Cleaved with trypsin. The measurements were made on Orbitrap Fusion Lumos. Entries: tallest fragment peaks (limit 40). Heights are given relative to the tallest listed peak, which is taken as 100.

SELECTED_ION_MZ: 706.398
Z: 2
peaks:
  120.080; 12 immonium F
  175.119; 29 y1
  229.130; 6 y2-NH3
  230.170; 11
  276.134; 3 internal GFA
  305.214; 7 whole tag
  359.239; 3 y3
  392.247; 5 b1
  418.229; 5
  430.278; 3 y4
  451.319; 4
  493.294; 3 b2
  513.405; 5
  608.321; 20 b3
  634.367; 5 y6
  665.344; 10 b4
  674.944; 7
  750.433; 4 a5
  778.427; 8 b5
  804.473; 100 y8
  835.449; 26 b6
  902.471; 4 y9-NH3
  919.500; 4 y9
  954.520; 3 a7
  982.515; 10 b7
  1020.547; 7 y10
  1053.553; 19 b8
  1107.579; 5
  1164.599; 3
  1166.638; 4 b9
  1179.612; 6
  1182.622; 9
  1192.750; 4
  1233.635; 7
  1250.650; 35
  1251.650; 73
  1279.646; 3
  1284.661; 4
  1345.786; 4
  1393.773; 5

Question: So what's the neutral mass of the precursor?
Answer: Using (m/z − 1.00728) × 2, the mass is 1410.781 Da.

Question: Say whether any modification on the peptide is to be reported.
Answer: Yes, it is modified: a TMTpro tag on the N-terminus.

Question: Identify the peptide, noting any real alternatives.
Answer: [+304.2071]-STDGIGFAIAR
Chance of being right: 99%
Competing matches: none

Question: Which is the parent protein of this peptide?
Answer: Dehydrogenase/reductase SDR family member 4 (Dhrs4, Q99LB2), residues 41 to 51.

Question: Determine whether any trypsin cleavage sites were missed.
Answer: No.